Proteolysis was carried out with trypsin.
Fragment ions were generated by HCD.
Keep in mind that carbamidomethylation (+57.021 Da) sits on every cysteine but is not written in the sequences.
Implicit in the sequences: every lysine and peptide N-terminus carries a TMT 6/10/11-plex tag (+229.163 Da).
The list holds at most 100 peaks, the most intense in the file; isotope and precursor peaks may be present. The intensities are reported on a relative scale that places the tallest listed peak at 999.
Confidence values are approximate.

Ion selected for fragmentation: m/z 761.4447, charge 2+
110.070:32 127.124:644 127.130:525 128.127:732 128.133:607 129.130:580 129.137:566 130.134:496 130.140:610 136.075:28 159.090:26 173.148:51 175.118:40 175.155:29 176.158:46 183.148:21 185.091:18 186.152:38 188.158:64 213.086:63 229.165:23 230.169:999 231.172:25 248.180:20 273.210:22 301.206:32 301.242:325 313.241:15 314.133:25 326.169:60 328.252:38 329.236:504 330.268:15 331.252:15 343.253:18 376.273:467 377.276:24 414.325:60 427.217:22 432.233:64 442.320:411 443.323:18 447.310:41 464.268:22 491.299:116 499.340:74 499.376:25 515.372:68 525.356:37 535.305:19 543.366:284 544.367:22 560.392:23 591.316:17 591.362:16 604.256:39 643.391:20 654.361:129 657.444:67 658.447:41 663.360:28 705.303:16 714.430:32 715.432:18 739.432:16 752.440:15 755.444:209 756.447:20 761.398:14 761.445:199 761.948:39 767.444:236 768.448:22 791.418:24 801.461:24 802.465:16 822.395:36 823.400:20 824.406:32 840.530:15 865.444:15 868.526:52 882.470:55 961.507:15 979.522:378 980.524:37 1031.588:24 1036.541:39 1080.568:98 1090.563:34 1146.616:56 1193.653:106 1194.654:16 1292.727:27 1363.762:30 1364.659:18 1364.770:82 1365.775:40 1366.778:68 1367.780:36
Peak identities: 376.273 y1; 491.299 y2; 654.361 y3; 767.444 y4; 882.470 y5; 979.522 y6; 1080.568 y7; 1193.653 y8; 329.236 b1; 442.320 b2; 543.366 b3; 755.444 b5; 868.526 b6; 1031.588 b7; 1146.616 b8; 865.444 y5-NH3; 961.507 y6-H2O; 525.356 b3-H2O; 301.242 a1; 414.325 a2; 515.372 a3; 840.530 a6; 752.440 prec-H2O++; 761.445 prec++; 185.091 int PD-CO; 213.086 int PD; 314.133 int TPD; 326.169 int PDL; 427.217 int LTPD; 604.256 int PDLYN(deam); 136.075 immonium Y; 230.169 cleaved tag; 127.124 tag reporter; 127.130 tag reporter; 128.127 tag reporter; 128.133 tag reporter; 129.130 tag reporter; 129.137 tag reporter; 130.134 tag reporter; 130.140 tag reporter; 231.172 cleaved tag M+1; 377.276 y1 M+1; 443.323 b2 M+1; 544.367 b3 M+1; 756.447 b5 M+1; 761.948 prec++ M+1; 768.448 y4 M+1; 980.524 y6 M+1; 1194.654 y8 M+1
Peptide matches:
1. VLTPDLYN(deam)K 99%
PTMs: deamidation on N8 | Formula: C65[13C]8H118N12[15N]2O20 | Share of listed intensity explained: 86% | Bonds covered: 8 of 8 | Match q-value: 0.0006 | Precursor neutral mass: 1520.875 Da | Order taken from the database: none